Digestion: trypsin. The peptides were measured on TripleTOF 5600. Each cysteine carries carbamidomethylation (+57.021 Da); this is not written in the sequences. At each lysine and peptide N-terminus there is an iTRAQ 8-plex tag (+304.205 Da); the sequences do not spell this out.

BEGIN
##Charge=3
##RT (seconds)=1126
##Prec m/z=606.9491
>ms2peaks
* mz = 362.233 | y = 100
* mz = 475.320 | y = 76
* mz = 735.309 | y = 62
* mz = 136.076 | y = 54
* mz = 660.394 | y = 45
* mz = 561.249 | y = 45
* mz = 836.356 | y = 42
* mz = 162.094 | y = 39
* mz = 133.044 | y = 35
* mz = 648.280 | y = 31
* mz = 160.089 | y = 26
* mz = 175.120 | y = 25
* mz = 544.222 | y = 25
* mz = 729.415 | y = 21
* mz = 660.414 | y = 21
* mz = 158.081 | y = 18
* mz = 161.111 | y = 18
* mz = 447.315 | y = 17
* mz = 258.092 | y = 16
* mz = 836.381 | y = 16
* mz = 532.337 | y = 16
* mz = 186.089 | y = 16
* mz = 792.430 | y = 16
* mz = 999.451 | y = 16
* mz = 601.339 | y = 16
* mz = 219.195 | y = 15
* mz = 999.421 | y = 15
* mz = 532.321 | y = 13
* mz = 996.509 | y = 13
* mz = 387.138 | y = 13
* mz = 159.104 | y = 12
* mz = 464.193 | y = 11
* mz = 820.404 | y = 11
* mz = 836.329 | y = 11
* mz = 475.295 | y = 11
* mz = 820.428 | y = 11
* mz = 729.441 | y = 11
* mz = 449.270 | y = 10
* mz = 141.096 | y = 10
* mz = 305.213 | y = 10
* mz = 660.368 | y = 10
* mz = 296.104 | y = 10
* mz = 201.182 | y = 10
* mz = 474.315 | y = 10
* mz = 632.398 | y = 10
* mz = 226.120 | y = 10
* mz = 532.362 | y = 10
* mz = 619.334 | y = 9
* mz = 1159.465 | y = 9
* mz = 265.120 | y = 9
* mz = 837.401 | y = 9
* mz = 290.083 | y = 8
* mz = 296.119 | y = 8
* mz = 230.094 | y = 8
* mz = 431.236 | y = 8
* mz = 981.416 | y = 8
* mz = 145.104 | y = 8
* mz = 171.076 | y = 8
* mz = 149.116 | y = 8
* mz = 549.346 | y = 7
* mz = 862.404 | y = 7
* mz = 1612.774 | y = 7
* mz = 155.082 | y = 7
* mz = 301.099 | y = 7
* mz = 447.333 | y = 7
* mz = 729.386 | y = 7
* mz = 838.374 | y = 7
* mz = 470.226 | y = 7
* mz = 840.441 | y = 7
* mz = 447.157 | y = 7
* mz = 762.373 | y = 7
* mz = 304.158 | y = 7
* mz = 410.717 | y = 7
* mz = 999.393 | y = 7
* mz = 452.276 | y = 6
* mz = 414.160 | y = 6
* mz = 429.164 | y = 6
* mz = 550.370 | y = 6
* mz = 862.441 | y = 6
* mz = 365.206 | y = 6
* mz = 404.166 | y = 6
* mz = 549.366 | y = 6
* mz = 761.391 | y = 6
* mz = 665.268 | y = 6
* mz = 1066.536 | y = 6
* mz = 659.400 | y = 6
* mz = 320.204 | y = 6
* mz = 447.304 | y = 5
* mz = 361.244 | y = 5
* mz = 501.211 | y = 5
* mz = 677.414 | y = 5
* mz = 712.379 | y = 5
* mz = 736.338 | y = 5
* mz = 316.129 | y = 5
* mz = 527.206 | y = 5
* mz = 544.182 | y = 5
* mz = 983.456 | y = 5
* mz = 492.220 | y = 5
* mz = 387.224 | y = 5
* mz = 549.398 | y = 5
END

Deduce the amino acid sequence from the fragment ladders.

Precursor neutral mass is 1817.825 Da (m/z 606.9491, charge state 3+).

y series (read from the C-terminus; start 19.018, water plus a proton):
y1 175.120: +156.102 = R
y2 304.158: +129.038 = E
y3 464.193: +160.035 = C(+57.02)
y4 561.249: +97.056 = P
y5 648.280: +87.031 = S
y6 735.309: +87.029 = S
y7 836.356: +101.047 = T
y8 999.421: +163.065 = Y
y9 1159.465: +160.044 = C(+57.02)
From the last y ion to the whole peptide (MH+): 659.37 = a gap, left open

b ladder (N-terminus first), start = proton (1.007):
b1 362.233: +361.226 = G with the terminal +304.21
b2 475.320: +113.087 = L/I
b3 532.337: +57.017 = G
b4 660.394: +128.057 = Q
b5 820.428: +160.034 = C(+57.02)

The peptide GIGQCYTSSPCER is the match, with a theoretical mass of 1817.834 Da. The ladders do not distinguish L from I.

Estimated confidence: 99%
Marked peaks: 175.120 is y1; 304.158 is y2; 464.193 is y3; 561.249 is y4; 648.280 is y5; 735.309 is y6; 836.356 is y7; 999.421 is y8; 1159.465 is y9; 362.233 is b1; 475.320 is b2; 532.337 is b3; 660.394 is b4; 820.428 is b5; 544.222 is y4-NH3; 316.129 is y5-NH3(2+); 981.416 is y8-H2O; 1066.536 is b7-H2O; 447.315 is a2; 792.430 is a5; 186.089 is internal GQ; 230.094 is internal PC-CO; 258.092 is internal PC; 265.120 is internal YT; 290.083 is internal CE; 133.044 is immonium C(cam); 136.076 is immonium Y; 305.213 is cleaved tag